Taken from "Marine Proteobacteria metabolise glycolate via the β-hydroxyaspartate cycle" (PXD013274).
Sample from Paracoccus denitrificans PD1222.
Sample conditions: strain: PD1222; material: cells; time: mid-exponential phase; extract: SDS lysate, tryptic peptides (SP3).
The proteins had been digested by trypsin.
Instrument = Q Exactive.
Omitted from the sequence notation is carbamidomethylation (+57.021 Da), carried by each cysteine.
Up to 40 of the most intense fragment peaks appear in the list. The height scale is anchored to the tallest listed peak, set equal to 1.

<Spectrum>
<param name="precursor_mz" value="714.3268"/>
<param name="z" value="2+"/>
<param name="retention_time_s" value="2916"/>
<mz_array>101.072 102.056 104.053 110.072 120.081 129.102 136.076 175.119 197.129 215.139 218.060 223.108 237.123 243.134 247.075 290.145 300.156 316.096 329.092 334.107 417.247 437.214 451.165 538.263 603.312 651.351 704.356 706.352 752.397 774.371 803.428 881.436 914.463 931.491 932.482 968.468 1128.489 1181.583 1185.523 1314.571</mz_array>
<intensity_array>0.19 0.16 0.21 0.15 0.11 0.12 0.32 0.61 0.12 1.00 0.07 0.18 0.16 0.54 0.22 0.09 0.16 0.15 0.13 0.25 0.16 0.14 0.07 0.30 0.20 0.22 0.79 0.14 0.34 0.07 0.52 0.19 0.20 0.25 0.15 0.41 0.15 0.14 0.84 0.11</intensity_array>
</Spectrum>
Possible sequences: {"LEGCSETLTFDR": 0.99}
Modifications: only the fixed ones | Elemental formula: C59H94N16O23S | Calculated monoisotopic mass: 1426.6398 Da | Matched intensity: 53% | Cleavages seen: 11 of 11 | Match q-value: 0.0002 | Protein match: PIN domain-containing protein (Pden_3176, A1B6W3) | Residues: 108-119
Assigned peaks:
175.119 y1
290.145 y2
437.214 y3
538.263 y4
651.351 y5
752.397 y6
881.436 y7
968.468 y8
1128.489 y9
1185.523 y10
1314.571 y11
243.134 b2
300.156 b3
215.139 a2
218.060 internal-GC
102.056 imm(E)
120.081 imm(F)